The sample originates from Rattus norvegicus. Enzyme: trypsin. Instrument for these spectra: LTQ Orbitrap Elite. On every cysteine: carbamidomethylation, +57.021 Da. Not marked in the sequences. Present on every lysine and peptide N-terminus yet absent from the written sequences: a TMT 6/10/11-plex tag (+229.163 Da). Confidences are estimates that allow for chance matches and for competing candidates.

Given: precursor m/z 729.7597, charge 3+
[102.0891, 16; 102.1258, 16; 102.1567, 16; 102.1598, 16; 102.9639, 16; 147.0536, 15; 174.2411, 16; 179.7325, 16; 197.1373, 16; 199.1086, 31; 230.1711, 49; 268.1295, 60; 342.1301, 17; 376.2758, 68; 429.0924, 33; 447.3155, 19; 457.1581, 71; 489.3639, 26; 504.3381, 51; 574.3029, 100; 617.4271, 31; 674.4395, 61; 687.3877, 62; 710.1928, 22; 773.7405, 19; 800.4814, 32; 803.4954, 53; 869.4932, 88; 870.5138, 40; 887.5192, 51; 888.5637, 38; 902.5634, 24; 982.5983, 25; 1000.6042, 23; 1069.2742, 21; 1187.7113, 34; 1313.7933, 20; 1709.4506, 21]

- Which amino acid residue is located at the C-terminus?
  Lysine, written K.

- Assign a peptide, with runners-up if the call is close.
  SAADLLSLPSTVEGLQK [99%]

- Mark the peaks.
  * 230.1711 = whole tag
* 376.2758 = y1
* 504.3381 = y2
* 574.3029 = b4
* 617.4271 = y3
* 674.4395 = y4
* 687.3877 = b5
* 800.4814 = b6
* 803.4954 = y5
* 869.4932 = b7-H2O
* 887.5192 = b7
* 902.5634 = y6
* 982.5983 = b8-H2O
* 1000.6042 = b8
* 1187.7113 = y9

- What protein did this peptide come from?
  EF-hand calcium binding domain 14 (Efcab14, A0A8I5ZLM3), residues 176 to 192.

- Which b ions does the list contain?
  b4, b5, b6, b7 and b8.